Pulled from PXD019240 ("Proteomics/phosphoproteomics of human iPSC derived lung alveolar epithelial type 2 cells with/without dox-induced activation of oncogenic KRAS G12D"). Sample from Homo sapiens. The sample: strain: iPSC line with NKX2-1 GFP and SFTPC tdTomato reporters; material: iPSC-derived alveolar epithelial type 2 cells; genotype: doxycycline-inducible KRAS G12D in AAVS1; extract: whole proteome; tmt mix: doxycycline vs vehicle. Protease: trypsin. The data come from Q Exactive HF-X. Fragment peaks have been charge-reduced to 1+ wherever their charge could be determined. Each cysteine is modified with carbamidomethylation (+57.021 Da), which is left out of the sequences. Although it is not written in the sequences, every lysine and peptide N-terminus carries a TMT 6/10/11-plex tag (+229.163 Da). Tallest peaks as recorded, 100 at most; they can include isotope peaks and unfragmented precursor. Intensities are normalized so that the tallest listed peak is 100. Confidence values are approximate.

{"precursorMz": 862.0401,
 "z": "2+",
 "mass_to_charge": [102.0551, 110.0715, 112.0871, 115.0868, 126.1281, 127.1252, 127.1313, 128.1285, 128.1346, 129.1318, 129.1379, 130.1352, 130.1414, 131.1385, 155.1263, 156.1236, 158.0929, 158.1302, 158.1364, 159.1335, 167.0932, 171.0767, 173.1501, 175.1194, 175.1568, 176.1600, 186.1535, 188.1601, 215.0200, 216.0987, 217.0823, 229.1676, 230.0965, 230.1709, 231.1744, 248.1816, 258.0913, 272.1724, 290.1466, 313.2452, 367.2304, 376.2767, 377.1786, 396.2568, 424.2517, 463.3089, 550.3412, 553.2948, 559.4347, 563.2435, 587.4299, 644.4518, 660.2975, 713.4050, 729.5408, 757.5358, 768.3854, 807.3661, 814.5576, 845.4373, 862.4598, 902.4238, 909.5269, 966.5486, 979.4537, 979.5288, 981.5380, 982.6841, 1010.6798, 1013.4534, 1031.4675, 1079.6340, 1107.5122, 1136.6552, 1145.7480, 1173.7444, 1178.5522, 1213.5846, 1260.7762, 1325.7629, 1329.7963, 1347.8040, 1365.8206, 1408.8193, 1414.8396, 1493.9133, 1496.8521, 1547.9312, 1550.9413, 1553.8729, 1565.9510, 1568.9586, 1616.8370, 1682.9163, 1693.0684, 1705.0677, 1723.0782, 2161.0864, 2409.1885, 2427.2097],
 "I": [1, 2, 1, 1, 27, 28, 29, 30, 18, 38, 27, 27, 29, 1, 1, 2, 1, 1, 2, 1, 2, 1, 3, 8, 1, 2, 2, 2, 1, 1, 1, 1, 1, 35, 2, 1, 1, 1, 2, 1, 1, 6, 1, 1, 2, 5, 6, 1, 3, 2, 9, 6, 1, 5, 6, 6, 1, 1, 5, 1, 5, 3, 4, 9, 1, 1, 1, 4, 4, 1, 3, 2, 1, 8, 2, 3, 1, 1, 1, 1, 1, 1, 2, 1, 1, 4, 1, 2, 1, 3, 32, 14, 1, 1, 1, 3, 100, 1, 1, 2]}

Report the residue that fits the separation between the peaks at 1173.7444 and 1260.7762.
Spacing 87.0318 -> serine (S), residue mass 87.0320.

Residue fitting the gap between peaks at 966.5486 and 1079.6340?
Peak-to-peak difference 113.0854; matches leucine or isoleucine (L/I), residue mass 113.0841.

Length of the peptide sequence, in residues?
10 residues long.

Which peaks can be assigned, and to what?
1723.0782 → p
129.1318 → reporter ion
230.1709 → cleaved tag
128.1285 → reporter ion
127.1313 → reporter ion
130.1414 → reporter ion
127.1252 → reporter ion
126.1281 → reporter ion
129.1379 → reporter ion
130.1352 → reporter ion
128.1346 → reporter ion
587.4299 → b1
966.5486 → y7
1136.6552 → y9
757.5358 → b3
644.4518 → b2
376.2767 → y1
729.5408 → a3
550.3412 → y3
713.4050 → y4
814.5576 → b4
463.3089 → y2
982.6841 → a6
1010.6798 → b6
909.5269 → y6
559.4347 → a1
1173.7444 → b7
1079.6340 → y8
1145.7480 → a7
231.1744 → cleaved tag 13C
1260.7762 → b8
131.1385 → reporter ion
1347.8040 → b9
1329.7963 → b9-H2O

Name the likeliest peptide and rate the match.
* KGIGPVYSSK	0.99

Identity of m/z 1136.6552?
The peak at m/z 1136.6552 is assigned to y9, which represents the last 9 residues (GIGPVYSSK), charge 1+.

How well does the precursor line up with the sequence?
Theoretical m/z 862.0397; mass error +0.5 ppm.

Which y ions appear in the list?
y1, y2, y3, y4, y6, y7, y8 and y9.

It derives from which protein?
Adenylosuccinate synthetase isozyme 2 (ADSS2, P30520), residues 164 to 173.